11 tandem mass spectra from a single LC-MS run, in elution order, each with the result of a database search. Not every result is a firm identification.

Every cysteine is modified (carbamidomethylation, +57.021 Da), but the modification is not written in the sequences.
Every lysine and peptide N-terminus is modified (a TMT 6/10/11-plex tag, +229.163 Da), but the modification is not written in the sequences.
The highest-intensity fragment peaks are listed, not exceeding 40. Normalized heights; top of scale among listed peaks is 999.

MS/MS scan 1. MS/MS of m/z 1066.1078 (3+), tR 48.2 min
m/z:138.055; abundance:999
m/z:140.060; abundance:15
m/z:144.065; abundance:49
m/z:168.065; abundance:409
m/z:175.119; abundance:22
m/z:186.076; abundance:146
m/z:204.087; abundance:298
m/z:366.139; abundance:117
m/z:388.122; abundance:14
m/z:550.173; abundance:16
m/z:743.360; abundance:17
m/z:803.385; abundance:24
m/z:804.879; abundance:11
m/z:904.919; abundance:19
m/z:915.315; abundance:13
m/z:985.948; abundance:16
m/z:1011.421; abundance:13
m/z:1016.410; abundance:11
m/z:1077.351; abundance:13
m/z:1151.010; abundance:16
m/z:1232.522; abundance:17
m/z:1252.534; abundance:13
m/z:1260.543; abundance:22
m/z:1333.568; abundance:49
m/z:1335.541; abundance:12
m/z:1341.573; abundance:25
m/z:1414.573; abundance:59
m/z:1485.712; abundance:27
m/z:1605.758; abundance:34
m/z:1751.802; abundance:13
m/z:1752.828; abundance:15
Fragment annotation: none
Match: unknown

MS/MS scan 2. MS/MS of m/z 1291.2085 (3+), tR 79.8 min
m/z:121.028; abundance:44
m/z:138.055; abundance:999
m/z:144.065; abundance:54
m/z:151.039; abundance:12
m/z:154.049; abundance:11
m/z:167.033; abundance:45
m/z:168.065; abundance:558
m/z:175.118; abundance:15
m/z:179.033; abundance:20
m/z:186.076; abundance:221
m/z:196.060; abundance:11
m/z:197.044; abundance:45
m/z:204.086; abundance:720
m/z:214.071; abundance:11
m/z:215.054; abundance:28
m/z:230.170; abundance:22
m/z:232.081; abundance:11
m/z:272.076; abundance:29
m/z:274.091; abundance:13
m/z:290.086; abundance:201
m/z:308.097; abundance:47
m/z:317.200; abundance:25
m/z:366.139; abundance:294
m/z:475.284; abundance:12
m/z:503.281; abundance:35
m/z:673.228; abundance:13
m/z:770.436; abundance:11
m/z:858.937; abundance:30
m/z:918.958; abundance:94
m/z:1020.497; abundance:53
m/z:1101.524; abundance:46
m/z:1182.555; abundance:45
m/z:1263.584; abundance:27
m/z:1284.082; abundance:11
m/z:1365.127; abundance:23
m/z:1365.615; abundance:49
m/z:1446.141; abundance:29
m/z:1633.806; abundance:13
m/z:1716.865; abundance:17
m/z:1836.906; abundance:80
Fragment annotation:
mz,ion
175.118,y1
317.200,b1
503.281,b2
770.436,b5
1101.524,b8
475.284,a2
138.055,oxonium HexNAc fragment
144.065,oxonium HexNAc fragment
168.065,oxonium HexNAc-2H2O
186.076,oxonium HexNAc-H2O
204.086,oxonium HexNAc
290.086,oxonium NeuGc-H2O
308.097,oxonium NeuGc
366.139,oxonium HexHexNAc
918.958,Y1++
1020.497,Y2++
1182.555,Y4++
1263.584,Y5++
1633.806,Y0
1836.906,Y1
230.170,cleaved tag
Match: SWPAVGN[+2236.7623]CSSAIR as its M+1 isotope [90%]

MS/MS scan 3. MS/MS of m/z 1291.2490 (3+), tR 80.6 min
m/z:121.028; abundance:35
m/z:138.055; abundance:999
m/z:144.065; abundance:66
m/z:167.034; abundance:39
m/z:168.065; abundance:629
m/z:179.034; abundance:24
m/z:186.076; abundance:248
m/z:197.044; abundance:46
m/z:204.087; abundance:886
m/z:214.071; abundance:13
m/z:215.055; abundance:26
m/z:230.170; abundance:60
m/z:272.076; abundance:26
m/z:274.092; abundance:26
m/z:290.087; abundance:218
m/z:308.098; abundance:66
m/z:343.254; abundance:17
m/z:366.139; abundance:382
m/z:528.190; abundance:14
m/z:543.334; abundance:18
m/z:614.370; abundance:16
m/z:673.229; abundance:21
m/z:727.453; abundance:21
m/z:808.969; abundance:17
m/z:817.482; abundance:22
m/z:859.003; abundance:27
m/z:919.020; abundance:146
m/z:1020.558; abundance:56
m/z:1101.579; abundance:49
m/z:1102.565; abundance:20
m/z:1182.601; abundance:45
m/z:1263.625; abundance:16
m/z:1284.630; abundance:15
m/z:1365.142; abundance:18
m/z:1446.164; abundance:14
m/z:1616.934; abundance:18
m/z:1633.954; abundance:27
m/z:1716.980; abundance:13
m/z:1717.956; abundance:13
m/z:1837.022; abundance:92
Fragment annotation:
mz,ion
343.254,b1
543.334,b3
614.370,b4
727.453,b5
138.055,oxonium HexNAc fragment
144.065,oxonium HexNAc fragment
168.065,oxonium HexNAc-2H2O
186.076,oxonium HexNAc-H2O
204.087,oxonium HexNAc
290.087,oxonium NeuGc-H2O
308.098,oxonium NeuGc
366.139,oxonium HexHexNAc
528.190,oxonium Hex2HexNAc
817.482,Y0++
919.020,Y1++
1020.558,Y2++
1101.579,Y3++
1182.601,Y4++
1263.625,Y5++
1633.954,Y0
1837.022,Y1
230.170,cleaved tag
Match: LAEALTTSQN[+2236.7623]K as its M+1 isotope [90%]

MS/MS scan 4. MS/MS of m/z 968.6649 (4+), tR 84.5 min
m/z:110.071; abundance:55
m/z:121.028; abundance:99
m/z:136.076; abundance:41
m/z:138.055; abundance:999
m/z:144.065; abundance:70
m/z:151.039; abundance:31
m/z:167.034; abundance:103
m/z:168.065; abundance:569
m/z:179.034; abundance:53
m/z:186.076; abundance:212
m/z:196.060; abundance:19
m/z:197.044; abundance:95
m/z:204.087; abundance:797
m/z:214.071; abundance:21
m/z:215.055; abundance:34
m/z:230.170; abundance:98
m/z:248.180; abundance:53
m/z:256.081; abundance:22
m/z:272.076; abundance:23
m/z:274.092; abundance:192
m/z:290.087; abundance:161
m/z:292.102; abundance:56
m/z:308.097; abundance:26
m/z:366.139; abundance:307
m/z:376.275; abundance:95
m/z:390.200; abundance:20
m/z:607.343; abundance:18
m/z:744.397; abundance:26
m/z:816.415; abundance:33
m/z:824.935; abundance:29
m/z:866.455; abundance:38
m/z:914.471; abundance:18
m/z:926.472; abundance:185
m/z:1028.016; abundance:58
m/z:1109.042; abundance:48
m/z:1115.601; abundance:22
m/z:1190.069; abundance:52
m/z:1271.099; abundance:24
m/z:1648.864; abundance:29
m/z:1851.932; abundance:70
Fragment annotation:
mz,ion
376.275,y1
390.200,b1
866.455,y5-NH3
138.055,oxonium HexNAc fragment
144.065,oxonium HexNAc fragment
168.065,oxonium HexNAc-2H2O
186.076,oxonium HexNAc-H2O
204.087,oxonium HexNAc
274.092,oxonium NeuAc-H2O
290.087,oxonium NeuGc-H2O
292.102,oxonium NeuAc
308.097,oxonium NeuGc
366.139,oxonium HexHexNAc
824.935,Y0++
926.472,Y1++
1028.016,Y2++
1109.042,Y3++
1190.069,Y4++
1271.099,Y5++
1648.864,Y0
1851.932,Y1
136.076,Imm-Y
230.170,cleaved tag
Match: CVYN[+2220.7674]CSFIK as its M+2 isotope [90%]

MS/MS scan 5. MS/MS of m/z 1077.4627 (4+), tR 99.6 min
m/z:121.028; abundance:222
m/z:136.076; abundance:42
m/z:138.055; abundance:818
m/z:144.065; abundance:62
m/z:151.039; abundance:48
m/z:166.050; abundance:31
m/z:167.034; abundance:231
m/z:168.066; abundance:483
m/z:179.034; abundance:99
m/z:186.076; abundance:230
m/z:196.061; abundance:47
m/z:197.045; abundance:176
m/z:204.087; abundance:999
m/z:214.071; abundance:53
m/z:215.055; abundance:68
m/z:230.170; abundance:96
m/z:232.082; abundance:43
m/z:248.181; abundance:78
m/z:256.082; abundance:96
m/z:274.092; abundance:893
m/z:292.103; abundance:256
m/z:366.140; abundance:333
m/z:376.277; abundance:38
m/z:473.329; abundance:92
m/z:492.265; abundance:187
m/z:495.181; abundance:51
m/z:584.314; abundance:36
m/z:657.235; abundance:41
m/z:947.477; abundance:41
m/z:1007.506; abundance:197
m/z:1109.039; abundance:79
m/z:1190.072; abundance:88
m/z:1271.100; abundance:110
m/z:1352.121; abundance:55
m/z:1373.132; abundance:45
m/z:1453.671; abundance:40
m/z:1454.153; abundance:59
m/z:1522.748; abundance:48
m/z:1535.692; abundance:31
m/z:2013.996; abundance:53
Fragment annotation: none
Match: no peptide assigned

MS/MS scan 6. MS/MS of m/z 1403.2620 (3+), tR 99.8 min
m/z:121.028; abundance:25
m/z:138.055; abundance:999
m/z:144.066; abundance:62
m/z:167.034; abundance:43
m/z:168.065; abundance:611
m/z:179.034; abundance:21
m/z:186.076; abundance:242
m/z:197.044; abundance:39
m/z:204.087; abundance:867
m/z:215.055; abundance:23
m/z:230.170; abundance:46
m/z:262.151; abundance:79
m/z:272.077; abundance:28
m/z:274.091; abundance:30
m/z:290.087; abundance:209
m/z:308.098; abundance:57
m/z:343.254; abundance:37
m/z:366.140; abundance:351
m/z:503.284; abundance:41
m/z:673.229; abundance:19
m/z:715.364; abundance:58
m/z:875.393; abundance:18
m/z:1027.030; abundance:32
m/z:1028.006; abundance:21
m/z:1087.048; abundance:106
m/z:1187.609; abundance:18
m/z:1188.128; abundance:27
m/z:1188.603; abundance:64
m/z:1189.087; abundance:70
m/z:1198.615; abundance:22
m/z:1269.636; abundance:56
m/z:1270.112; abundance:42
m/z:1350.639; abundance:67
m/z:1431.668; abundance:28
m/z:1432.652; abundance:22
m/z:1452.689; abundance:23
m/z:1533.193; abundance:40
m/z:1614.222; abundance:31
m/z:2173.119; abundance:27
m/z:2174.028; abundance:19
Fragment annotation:
mz,ion
262.151,y2
343.254,b1
503.284,b2
715.364,b4
875.393,b5
1198.615,b8
138.055,oxonium HexNAc fragment
144.066,oxonium HexNAc fragment
168.065,oxonium HexNAc-2H2O
186.076,oxonium HexNAc-H2O
204.087,oxonium HexNAc
290.087,oxonium NeuGc-H2O
308.098,oxonium NeuGc
366.140,oxonium HexHexNAc
1087.048,Y1++
1350.639,Y4++
1431.668,Y5++
230.170,cleaved tag
Match: LCPDCPLLAPLN[+2236.7623]DSR as its M+1 isotope [90%]

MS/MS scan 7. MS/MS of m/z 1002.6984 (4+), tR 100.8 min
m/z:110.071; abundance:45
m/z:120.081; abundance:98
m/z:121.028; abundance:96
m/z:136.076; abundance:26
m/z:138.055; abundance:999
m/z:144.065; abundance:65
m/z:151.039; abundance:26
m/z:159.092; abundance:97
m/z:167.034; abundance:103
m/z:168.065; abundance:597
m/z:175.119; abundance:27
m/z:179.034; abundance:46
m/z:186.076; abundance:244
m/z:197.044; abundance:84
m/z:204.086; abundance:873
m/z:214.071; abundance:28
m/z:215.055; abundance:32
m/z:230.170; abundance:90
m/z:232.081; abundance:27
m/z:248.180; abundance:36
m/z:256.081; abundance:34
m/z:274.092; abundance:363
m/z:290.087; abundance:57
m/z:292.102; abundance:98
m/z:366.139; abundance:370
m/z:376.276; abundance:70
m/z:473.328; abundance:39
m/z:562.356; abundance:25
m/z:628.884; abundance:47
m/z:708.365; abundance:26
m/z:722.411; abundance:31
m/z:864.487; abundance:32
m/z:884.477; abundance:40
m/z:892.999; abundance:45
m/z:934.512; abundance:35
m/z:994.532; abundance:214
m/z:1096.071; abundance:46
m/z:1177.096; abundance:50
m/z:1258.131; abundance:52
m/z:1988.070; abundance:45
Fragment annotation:
mz,ion
376.276,y1
722.411,b4
864.487,b6
138.055,oxonium HexNAc fragment
144.065,oxonium HexNAc fragment
168.065,oxonium HexNAc-2H2O
186.076,oxonium HexNAc-H2O
204.086,oxonium HexNAc
274.092,oxonium NeuAc-H2O
290.087,oxonium NeuGc-H2O
292.102,oxonium NeuAc
366.139,oxonium HexHexNAc
892.999,Y0++
994.532,Y1++
1096.071,Y2++
1177.096,Y3++
1258.131,Y4++
1988.070,Y1
120.081,Imm-F
159.092,Imm-W
230.170,cleaved tag
Match: TFMLAASWN[+2220.7674]GTK as its M+2 isotope [90%]

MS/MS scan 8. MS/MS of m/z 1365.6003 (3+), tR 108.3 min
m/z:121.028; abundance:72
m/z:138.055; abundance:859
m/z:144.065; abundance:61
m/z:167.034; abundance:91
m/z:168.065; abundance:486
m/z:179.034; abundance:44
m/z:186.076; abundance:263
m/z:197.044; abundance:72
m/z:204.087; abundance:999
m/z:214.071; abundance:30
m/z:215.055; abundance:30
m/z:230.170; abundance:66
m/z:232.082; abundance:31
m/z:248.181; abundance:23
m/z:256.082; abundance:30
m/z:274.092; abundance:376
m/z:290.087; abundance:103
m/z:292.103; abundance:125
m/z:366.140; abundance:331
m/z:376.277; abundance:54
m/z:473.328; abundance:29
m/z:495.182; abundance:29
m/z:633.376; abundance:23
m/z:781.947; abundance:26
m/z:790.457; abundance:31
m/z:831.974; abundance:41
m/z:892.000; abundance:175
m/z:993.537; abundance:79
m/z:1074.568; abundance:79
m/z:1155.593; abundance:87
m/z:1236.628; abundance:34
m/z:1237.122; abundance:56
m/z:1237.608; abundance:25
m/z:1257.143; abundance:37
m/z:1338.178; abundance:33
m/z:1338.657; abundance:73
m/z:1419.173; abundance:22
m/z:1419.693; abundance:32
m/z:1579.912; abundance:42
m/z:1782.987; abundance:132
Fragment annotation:
mz,ion
376.277,y1
633.376,y3
138.055,oxonium HexNAc fragment
144.065,oxonium HexNAc fragment
168.065,oxonium HexNAc-2H2O
186.076,oxonium HexNAc-H2O
204.087,oxonium HexNAc
366.140,oxonium HexHexNAc
790.457,Y0++
892.000,Y1++
993.537,Y2++
1074.568,Y3++
1155.593,Y4++
1236.628,Y5++
1579.912,Y0
1782.987,Y1
230.170,cleaved tag
1237.122,Y5++ isotope
Match: FNLTEIQEK, glycosylated (about 2515 Da of glycan, composition uncertain) [90%]

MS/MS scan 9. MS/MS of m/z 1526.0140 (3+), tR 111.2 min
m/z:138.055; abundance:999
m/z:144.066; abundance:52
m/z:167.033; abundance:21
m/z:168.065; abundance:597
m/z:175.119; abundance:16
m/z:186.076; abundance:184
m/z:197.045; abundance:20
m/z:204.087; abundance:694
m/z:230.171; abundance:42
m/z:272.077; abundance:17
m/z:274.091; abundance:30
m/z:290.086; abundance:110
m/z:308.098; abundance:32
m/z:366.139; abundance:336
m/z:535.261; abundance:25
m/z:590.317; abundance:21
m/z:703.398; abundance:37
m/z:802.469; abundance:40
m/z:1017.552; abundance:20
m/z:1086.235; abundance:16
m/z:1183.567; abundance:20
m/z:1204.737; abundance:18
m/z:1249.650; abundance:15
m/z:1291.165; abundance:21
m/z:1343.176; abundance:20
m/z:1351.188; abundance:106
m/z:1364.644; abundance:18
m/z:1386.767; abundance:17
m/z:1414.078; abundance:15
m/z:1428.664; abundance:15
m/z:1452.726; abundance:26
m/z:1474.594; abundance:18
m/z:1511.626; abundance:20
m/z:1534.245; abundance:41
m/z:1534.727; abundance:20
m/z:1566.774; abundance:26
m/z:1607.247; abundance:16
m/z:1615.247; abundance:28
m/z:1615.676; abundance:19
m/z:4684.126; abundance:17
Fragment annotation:
mz,ion
175.119,y1
535.261,y4
590.317,b3
703.398,b4
802.469,b5
1017.552,b7
138.055,oxonium HexNAc fragment
144.066,oxonium HexNAc fragment
168.065,oxonium HexNAc-2H2O
186.076,oxonium HexNAc-H2O
204.087,oxonium HexNAc
366.139,oxonium HexHexNAc
1249.650,Y0++
1351.188,Y1++
1452.726,Y2++
230.171,cleaved tag
Match: LSCLVTNLASYDGLNISWSR carrying about 2077 Da of N-glycan of unsettled composition, taking the precursor as the M+1 isotope peak [90%]

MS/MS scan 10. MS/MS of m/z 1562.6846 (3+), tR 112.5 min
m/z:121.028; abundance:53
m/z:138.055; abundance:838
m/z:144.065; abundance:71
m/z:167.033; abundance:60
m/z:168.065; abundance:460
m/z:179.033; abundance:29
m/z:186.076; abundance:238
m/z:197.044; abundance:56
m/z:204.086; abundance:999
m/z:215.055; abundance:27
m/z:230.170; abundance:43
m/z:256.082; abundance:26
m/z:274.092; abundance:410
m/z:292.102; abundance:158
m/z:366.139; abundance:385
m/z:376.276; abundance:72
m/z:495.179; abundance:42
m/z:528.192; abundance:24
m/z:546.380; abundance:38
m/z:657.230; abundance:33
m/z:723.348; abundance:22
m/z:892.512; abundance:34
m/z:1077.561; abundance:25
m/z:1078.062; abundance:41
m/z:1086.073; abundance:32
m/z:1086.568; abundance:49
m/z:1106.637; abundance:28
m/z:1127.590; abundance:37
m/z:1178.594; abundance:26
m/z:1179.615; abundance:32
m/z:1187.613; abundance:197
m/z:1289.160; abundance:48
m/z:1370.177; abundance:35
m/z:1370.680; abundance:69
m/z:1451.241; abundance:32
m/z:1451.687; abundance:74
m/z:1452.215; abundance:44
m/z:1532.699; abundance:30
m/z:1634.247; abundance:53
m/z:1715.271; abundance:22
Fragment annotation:
mz,ion
376.276,y1
546.380,y3
892.512,y6
1106.637,y8
723.348,b4
138.055,oxonium HexNAc fragment
144.065,oxonium HexNAc fragment
168.065,oxonium HexNAc-2H2O
186.076,oxonium HexNAc-H2O
204.086,oxonium HexNAc
366.139,oxonium HexHexNAc
528.192,oxonium Hex2HexNAc
1086.073,Y0++
1187.613,Y1++
1289.160,Y2++
1370.177,Y3++
230.170,cleaved tag
1086.568,Y0++ isotope
1370.680,Y3++ isotope
Match: SNYELNDTLSQMGIK, glycosylated (about 2515 Da of glycan, composition uncertain) [90%]

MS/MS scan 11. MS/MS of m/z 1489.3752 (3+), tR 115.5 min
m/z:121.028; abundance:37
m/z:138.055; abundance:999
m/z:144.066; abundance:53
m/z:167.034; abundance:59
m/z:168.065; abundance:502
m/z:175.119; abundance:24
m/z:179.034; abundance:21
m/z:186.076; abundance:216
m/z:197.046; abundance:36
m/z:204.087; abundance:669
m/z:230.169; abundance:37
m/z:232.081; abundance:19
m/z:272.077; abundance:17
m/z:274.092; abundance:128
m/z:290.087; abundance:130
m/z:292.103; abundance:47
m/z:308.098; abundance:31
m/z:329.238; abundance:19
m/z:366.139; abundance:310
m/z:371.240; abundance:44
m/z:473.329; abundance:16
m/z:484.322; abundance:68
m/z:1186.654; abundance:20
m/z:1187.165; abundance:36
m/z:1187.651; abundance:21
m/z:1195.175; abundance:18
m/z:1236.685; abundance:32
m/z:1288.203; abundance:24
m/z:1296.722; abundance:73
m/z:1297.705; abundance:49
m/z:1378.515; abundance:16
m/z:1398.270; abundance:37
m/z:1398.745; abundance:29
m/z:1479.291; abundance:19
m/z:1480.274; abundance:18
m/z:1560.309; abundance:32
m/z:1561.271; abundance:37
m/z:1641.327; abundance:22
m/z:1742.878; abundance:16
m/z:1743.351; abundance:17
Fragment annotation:
mz,ion
175.119,y1
371.240,y3
484.322,y4
329.238,b1
138.055,oxonium HexNAc fragment
144.066,oxonium HexNAc fragment
168.065,oxonium HexNAc-2H2O
186.076,oxonium HexNAc-H2O
204.087,oxonium HexNAc
366.139,oxonium HexHexNAc
1195.175,Y0++
1296.722,Y1++
1398.270,Y2++
1479.291,Y3++
1560.309,Y4++
1641.327,Y5++
230.169,cleaved tag
Match: VTNETLTLTFTVLQDIPVR plus an N-glycan near 2077 Da; its composition is open [90%]

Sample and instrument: The biological source of the sample is Bos taurus. Sample details: material: serum; time: 12-24 h after calving; mixed groups: retained placenta and physiologic puerperium samples plus pooled internal standard. Protease for the digest: trypsin. Instrument used: Q Exactive.